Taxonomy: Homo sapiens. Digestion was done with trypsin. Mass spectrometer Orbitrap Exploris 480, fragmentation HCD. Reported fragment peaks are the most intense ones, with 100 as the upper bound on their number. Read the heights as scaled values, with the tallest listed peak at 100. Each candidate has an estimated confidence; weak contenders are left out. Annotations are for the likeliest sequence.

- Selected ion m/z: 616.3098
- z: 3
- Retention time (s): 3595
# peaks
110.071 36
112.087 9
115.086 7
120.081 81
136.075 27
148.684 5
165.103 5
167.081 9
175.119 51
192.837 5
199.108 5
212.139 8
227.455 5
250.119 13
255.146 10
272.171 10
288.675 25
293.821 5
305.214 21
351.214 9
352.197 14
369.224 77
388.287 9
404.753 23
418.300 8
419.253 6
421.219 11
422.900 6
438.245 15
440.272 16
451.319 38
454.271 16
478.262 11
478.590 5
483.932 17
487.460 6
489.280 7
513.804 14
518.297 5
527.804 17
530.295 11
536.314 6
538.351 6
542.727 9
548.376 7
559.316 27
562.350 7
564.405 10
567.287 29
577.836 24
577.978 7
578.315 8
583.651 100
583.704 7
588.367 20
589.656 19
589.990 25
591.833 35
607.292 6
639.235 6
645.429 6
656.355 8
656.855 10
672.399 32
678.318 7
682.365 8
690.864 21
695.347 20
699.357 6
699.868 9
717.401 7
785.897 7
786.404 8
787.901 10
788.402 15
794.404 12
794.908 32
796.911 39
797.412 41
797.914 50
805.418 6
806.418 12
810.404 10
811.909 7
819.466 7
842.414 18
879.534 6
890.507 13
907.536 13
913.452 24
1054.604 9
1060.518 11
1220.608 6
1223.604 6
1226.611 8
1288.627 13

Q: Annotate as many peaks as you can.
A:
175.12	y1
272.17	y2
369.22	y3
288.68	b2++
907.54	b5
454.27	b5++
1054.60	b6
527.80	b6++
591.83	b7++
656.36	b8++
255.15	y2-NH3
351.21	y3-H2O
352.20	y3-NH3
438.25	y4-H3PO4
567.29	y5-H3PO4
695.35	y6-H3PO4
842.41	y7-H3PO4
913.45	y8-H3PO4
1060.52	y9-H3PO4
1288.63	y11-H3PO4
559.32	b2-NH3
672.40	b3-NH3
819.47	b4-NH3
890.51	b5-NH3
690.86	b9-H3PO4++
879.53	a5
583.65	parent-H3PO4+++
112.09	imm. R-NH3
120.08	imm. F
305.21	intact tag
656.86	b8++ M+1

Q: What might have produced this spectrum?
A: [TMTpro]-RDLFAFQES[Phospho]PPR (very high, 99%)